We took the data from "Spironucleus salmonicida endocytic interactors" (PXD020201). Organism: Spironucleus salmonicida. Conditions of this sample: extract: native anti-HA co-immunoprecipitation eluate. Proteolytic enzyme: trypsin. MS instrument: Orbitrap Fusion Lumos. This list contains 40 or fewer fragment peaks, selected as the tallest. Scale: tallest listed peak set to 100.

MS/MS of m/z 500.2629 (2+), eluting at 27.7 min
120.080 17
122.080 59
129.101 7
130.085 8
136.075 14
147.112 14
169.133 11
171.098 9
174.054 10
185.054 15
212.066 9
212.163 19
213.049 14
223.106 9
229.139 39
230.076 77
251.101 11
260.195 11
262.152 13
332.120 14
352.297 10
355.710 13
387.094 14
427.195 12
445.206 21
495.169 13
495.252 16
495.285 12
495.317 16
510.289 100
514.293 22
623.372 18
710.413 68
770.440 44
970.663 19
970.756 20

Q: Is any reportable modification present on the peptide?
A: None to report.

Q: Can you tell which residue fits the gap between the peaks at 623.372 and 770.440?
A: The distance between the peaks is 147.068, which fits the residue mass of phenylalanine (F), 147.068.

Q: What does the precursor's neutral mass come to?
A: 998.511 Da, i.e. (m/z − 1.00728) × 2.

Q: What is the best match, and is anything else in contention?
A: DNFISYIK
Match confidence: secure

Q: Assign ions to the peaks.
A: 120.080 imm. F, 129.101 y1-H2O, 130.085 y1-NH3, 136.075 imm. Y, 147.112 y1, 212.066 b2-H2O, 213.049 b2-NH3, 223.106 int. SY-CO, 230.076 b2, 251.101 int. SY, 260.195 y2, 510.289 y4, 623.372 y5, 770.440 y6

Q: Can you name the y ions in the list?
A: y1, y2, y4, y5 and y6.

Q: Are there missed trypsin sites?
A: Zero missed sites.

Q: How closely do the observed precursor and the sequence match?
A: Since the calculated m/z is 500.2609, the error works out to +3.9 ppm.

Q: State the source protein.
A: RING finger and CHY zinc finger domain-containing protein (SS50377_14510, V6LXJ9), residues 335 to 342.